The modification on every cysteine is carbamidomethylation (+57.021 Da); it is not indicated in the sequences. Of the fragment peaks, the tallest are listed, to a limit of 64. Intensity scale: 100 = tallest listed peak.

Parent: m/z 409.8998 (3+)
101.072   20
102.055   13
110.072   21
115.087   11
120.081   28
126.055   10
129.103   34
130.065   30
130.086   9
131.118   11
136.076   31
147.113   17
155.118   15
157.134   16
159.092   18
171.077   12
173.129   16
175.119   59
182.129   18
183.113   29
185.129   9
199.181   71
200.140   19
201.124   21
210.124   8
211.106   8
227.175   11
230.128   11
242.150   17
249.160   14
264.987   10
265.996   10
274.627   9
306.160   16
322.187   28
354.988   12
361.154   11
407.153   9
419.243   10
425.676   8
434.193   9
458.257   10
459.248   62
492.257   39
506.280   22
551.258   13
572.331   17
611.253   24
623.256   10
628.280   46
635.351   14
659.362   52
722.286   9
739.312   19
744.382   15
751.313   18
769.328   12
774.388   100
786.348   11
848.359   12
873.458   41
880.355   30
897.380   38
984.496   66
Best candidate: LLQVDSIHFR [99%]
Monoisotopic mass: 1226.6772 Da
Intensity explained: 50%
Bonds covered: 8 of 9
Source protein: Pescadillo homolog (Tb09.211.0180, Q38EE3)
Location: 29-38
Species: Trypanosoma brucei
Neutral mass: 1226.678 Da
Peaks accounted for:
101.072   20 imm. Q
102.055   13 unassigned
110.072   21 imm. H
115.087   11 unassigned
120.081   28 imm. F
126.055   10 unassigned
129.103   34 unassigned
130.065   30 unassigned
130.086   9 unassigned
131.118   11 unassigned
136.076   31 unassigned
147.113   17 unassigned
155.118   15 unassigned
157.134   16 unassigned
159.092   18 unassigned
171.077   12 unassigned
173.129   16 internal SI-CO
175.119   59 y1
182.129   18 unassigned
183.113   29 internal SI-H2O
185.129   9 unassigned
199.181   71 a2
200.140   19 unassigned
201.124   21 internal SI
210.124   8 unassigned
211.106   8 unassigned
227.175   11 b2
230.128   11 y3^2
242.150   17 internal LQ
249.160   14 unassigned
264.987   10 unassigned
265.996   10 unassigned
274.627   9 unassigned
306.160   16 unassigned
322.187   28 y2
354.988   12 unassigned
361.154   11 unassigned
407.153   9 unassigned
419.243   10 unassigned
425.676   8 unassigned
434.193   9 unassigned
458.257   10 unassigned
459.248   62 y3
492.257   39 y8-H2O^2
506.280   22 unassigned
551.258   13 unassigned
572.331   17 y4
611.253   24 unassigned
623.256   10 unassigned
628.280   46 unassigned
635.351   14 unassigned
659.362   52 y5
722.286   9 unassigned
739.312   19 unassigned
744.382   15 unassigned
751.313   18 unassigned
769.328   12 unassigned
774.388   100 y6
786.348   11 unassigned
848.359   12 unassigned
873.458   41 y7
880.355   30 unassigned
897.380   38 unassigned
984.496   66 y8-NH3

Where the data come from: This one is from Trypanosoma brucei. Sample conditions: material: cells; time: bloodstream form. The protease used was trypsin. Instrument for these spectra: Q Exactive. Where isotope peaks gave a fragment's charge, it was converted to its singly charged m/z.